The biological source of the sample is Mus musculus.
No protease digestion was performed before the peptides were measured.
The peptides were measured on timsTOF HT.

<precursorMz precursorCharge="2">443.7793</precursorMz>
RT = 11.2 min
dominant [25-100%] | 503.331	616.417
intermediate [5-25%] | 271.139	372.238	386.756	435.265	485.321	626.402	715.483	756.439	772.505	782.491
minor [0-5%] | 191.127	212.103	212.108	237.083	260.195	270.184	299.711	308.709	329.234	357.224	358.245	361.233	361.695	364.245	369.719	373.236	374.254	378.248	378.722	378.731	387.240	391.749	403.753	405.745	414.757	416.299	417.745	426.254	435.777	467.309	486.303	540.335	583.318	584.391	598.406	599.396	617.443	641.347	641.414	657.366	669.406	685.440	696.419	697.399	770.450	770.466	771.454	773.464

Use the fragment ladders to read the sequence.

Precursor m/z = 443.7793, charge = 2+, neutral mass = 885.544 Da.

We read the y series from the C-terminus, starting from water plus a proton (19.018):
y2 260.195: +241.177 = a gap that may be K + L/I (this step gives no order)
y3 416.299: +156.104 = R
y4 503.331: +87.032 = S
y5 616.417: +113.086 = L/I
y6 715.483: +99.066 = V
y7 772.505: +57.022 = G
The last y ion falls 114.05 short of MH+, which corresponds to N

Partial sequence: NGVLSR[gap 241.177]. Leu and Ile weigh the same, so both are written L.

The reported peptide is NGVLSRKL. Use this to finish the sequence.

The gap of 241.177 is KL, calculated 241.179.
Whole peptide: calculated 885.540 Da, measured 885.544.

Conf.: firm, 99%
Identified fragments: y2 at 260.195 | int. GVL at 270.184 | b3 at 271.139 | y5 2+ at 308.709 | int. LSR at 357.224 | y6 2+ at 358.245 | b7-NH3 2+ at 369.719 | int. SRK at 372.238 | y7 2+ at 386.756 | y3 at 416.299 | precursor-NH3 2+ at 435.265 | y4-H2O at 485.321 | y4-NH3 at 486.303 | y4 at 503.331 | y5-H2O at 598.406 | y5 at 616.417 | y6 at 715.483 | y7 at 772.505